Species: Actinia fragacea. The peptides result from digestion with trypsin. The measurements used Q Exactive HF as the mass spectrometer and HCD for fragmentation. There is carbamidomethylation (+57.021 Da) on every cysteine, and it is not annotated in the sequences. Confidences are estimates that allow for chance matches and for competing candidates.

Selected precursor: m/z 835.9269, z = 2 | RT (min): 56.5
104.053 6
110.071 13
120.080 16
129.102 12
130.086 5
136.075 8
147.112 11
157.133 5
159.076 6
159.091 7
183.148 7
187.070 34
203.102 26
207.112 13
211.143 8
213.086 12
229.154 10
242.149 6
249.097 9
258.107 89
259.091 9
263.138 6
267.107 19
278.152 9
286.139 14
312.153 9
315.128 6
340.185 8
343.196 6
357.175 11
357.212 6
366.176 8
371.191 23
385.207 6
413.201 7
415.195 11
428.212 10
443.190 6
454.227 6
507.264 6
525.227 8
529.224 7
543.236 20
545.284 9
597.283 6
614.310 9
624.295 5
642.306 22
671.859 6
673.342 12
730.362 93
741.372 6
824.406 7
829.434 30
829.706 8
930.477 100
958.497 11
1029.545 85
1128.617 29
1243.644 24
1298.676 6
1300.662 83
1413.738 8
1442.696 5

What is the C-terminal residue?
Leucine or isoleucine (L/I).

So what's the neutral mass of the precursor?
1669.839 Da, from (m/z − 1.00728) × 2.

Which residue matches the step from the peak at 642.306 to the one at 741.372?
The observed gap, 99.066, agrees with the residue mass of valine (V), 99.068.

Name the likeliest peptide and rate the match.
DAALGDVVTVGQCRPL (high, 99%)

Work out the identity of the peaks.
159.08 [a_2], 187.07 [b_2], 211.14 [y_2-H2O], 229.15 [y_2], 242.15 [int ALG], 258.11 [b_3], 286.14 [int LGD], 343.20 [a_4], 357.18 [int ALGD], 357.21 [int VTVG], 371.19 [b_4], 385.21 [int LGDV], 428.21 [b_5], 525.23 [b_6-H2O], 543.24 [b_6], 545.28 [y_4], 614.31 [a_7], 624.30 [b_7-H2O], 642.31 [b_7], 673.34 [y_5], 730.36 [y_6], 741.37 [b_8], 824.41 [b_9-H2O], 829.43 [y_7], 930.48 [y_8], 1029.55 [y_9], 1128.62 [y_10], 1243.64 [y_11], 1300.66 [y_12], 1413.74 [y_13], 1442.70 [b_14]

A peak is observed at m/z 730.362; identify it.
m/z 730.362, ion y_6, the last 6 residues (GQCRPL), charge 1+.

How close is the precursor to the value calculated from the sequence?
Using the theoretical m/z of 835.9302, one obtains an error of -3.9 ppm.